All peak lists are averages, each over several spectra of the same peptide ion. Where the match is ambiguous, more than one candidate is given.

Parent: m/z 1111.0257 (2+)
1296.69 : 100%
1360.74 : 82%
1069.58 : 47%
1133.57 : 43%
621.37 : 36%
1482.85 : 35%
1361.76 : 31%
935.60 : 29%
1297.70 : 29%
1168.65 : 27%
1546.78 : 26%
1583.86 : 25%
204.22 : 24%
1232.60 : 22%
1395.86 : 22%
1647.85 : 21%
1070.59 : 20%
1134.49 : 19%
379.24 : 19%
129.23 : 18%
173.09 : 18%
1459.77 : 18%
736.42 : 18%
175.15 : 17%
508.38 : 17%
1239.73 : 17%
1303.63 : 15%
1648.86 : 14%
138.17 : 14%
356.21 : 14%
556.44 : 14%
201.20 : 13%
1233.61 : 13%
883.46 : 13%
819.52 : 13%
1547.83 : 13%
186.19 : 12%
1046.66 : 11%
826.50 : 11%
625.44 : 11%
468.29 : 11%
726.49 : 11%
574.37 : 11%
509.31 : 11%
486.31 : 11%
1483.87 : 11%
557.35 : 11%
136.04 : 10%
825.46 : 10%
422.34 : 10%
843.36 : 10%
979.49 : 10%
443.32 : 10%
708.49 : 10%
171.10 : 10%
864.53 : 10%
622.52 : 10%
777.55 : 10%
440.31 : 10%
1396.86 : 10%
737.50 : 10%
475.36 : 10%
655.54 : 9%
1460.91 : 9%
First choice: SISTNATSVGAVSYM[Oxidation]DIEGFR
Assignment confidence: 0.99
PTMs: oxidation on M15
Monoisotopic mass: 2220.0369 Da
Intensity explained: 47%
Backbone bonds with an ion: 15 of 20
Order taken from the database: S1-I2, S3-A6, G19-F20
Labelled peaks: 175.15 [y1 +R]; 379.24 [y3 +GF]; 508.38 [y4 +E]; 621.37 [y5 +I]; 736.42 [y6 +D]; 883.46 [y7 +M[Oxidation]]; 1046.66 [y8 +Y]; 1133.57 [y9 +S]; 1232.60 [y10 +V]; 1303.63 [y11 +A]; 1360.74 [y12 +G]; 1459.77 [y13 +V]; 1546.78 [y14 +S]; 1647.85 [y15 +T]; 201.20 [b2 +SI]; 574.37 [b6]; 486.31 [b5-NH3]; 556.44 [b6-H2O]; 173.09 [a2]; 475.36 [a5]; 136.04 [imm(Y)]; 622.52 [y5 isotope]; 737.50 [y6 isotope]; 1134.49 [y9 isotope]; 1233.61 [y10 isotope]; 1361.76 [y12 isotope]; 1460.91 [y13 isotope]; 1547.83 [y14 isotope]; 1648.86 [y15 isotope]

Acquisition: Organism: Zea mays. Dissociation method: HCD. Fragments were measured at unit resolution, so match them within 0.5 m/z.